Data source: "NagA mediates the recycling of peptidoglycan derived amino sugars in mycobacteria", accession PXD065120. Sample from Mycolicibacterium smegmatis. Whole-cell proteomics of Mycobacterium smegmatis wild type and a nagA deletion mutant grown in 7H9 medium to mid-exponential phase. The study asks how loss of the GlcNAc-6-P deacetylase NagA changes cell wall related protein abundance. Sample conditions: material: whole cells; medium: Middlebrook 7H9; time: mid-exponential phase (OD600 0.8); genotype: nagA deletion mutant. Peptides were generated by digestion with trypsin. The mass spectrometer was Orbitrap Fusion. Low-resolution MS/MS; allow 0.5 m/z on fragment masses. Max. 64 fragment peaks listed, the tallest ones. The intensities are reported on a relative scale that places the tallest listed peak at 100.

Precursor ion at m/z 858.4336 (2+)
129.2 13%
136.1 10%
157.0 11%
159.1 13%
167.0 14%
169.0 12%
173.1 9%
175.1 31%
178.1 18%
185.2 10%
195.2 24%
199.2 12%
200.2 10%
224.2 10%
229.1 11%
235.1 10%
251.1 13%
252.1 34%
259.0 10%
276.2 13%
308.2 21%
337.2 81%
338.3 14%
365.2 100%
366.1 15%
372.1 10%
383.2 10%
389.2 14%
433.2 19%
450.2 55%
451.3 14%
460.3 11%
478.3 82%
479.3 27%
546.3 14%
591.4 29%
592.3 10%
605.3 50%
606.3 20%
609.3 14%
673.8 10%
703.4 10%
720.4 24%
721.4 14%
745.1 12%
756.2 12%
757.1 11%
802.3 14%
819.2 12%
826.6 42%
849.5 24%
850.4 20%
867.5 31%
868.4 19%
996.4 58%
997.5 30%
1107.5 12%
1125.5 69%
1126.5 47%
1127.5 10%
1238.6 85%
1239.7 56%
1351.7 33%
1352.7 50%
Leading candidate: IGGHLLEEFDSELTR
Match confidence: 99%
Theoretical neutral mass: 1714.8526 Da; Intensity explained: 62%; Source protein: 3-oxoacyl-[acyl-carrier-protein] synthase 2 (MSMEG_4328, A0R0B5); Location: 59-73; Species: Mycolicibacterium smegmatis; Precursor neutral mass: 1714.853 Da; Residues the ladder does not order: I1-G3, F9-D10, S11-E12
Peaks accounted for:
129.2 13% = ?
136.1 10% = ?
157.0 11% = y1-H2O
159.1 13% = ?
167.0 14% = ?
169.0 12% = ?
173.1 9% = ?
175.1 31% = y1
178.1 18% = ?
185.2 10% = ?
195.2 24% = ?
199.2 12% = ?
200.2 10% = ?
224.2 10% = ?
229.1 11% = ?
235.1 10% = ?
251.1 13% = ?
252.1 34% = ?
259.0 10% = y2-NH3
276.2 13% = y2
308.2 21% = ?
337.2 81% = a4
338.3 14% = ?
365.2 100% = b4
366.1 15% = b4 iso1
372.1 10% = ?
383.2 10% = ?
389.2 14% = y3
433.2 19% = ?
450.2 55% = ?
451.3 14% = ?
460.3 11% = b5-H2O
478.3 82% = b5
479.3 27% = b5 iso1
546.3 14% = ?
591.4 29% = b6
592.3 10% = b6 iso1
605.3 50% = y5
606.3 20% = y5 iso1
609.3 14% = ?
673.8 10% = ?
703.4 10% = y6-NH3 or b7-NH3
720.4 24% = y6 or b7
721.4 14% = ?
745.1 12% = y12 2+
756.2 12% = ?
757.1 11% = ?
802.3 14% = ?
819.2 12% = ?
826.6 42% = ?
849.5 24% = ?
850.4 20% = ?
867.5 31% = y7
868.4 19% = y7 iso1
996.4 58% = y8
997.5 30% = y8 iso1
1107.5 12% = y9-H2O
1125.5 69% = y9
1126.5 47% = y9 iso1
1127.5 10% = ?
1238.6 85% = y10
1239.7 56% = y10 iso1
1351.7 33% = y11
1352.7 50% = ?